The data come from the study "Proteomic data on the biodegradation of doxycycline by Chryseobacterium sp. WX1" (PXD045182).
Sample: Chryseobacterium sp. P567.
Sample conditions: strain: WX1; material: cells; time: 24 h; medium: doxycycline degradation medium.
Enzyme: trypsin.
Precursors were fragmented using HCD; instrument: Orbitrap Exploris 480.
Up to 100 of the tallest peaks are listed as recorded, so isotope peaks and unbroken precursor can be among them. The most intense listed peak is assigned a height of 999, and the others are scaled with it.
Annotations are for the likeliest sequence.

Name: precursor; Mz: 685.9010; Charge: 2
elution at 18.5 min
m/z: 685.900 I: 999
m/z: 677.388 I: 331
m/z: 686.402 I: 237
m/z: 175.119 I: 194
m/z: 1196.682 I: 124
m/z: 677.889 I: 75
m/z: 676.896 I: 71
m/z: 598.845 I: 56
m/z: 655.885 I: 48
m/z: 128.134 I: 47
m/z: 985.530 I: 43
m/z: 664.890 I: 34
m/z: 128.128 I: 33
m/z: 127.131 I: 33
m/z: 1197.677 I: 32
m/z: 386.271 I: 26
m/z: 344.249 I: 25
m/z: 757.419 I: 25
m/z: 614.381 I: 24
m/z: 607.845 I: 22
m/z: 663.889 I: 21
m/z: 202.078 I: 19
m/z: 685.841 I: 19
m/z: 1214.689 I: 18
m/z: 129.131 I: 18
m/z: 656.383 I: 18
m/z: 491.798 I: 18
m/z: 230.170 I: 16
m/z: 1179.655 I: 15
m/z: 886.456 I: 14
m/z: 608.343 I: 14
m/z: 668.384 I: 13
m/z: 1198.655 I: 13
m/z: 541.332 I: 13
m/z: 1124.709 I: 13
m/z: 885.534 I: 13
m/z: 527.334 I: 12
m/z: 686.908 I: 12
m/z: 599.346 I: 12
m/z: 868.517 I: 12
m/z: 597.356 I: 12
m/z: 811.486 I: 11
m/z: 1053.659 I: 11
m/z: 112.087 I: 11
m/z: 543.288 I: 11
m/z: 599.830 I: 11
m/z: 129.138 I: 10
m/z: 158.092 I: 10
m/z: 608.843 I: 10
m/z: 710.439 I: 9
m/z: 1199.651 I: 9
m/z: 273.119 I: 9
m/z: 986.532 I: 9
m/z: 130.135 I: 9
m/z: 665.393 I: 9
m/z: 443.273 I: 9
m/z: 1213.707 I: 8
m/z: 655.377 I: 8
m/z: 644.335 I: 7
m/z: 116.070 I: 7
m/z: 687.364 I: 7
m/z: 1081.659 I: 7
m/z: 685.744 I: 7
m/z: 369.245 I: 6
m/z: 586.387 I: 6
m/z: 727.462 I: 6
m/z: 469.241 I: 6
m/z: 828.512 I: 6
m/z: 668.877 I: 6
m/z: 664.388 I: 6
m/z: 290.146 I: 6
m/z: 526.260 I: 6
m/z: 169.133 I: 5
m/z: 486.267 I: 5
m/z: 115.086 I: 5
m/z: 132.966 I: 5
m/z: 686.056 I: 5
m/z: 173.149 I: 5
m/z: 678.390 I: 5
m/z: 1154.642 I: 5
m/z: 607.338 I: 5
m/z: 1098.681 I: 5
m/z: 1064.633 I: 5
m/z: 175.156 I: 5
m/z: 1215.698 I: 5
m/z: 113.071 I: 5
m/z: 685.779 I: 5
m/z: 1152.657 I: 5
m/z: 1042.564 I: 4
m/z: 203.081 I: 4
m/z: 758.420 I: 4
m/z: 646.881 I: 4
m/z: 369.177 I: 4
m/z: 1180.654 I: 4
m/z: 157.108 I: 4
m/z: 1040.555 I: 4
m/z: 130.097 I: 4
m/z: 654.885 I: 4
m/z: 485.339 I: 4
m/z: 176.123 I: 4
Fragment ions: y1 175.119; y2 290.146; y4 486.267; y5 543.288; y6 644.335; y7 757.419; y8 886.456; y9 985.530; b1 386.271; b2 485.339; b3 614.381; b4 727.462; b5 828.512; b6 885.534; b6^2 443.273; b7^2 491.798; b8 1081.659; b8^2 541.332; b9 1196.682; b9^2 598.845; y1-18 157.108; y1-17 158.092; y2-17 273.119; y4-17 469.241; y5-17 526.260; b3-17 597.356; b4-17 710.439; b5-17 811.486; b8-17 1064.633; b9-17 1179.655; a3 586.387; a8 1053.659; precursor-18^2 676.896; precursor-17^2 677.388; precursor^2 685.900; GPVD internal 369.177; Imm-R-17 112.087; cleaved tag 230.170; reporter ion 127.131; reporter ion 128.128; reporter ion 128.134; reporter ion 129.131; reporter ion 129.138; reporter ion 130.135; y1+i 176.123; b9^2+i 599.346; precursor-17^2+i 677.889; precursor-17^2+2i 678.390; precursor^2+i 686.402; precursor^2+2i 686.908; y7+i 758.420; y9+i 986.532; b9-17+i 1180.654; b9+i 1197.677
What it could be:
#1 (+229.16)-RVEITGPVDR	secure, 99%
PTMs: a TMT 6/10/11-plex tag on the N-terminus | Elemental formula: C56[13C]4H104N17[15N]O18 | Monoisotopic mass: 1369.7881 Da | Bonds covered: 9 of 9 | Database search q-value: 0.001 | Neutral mass: 1369.787 Da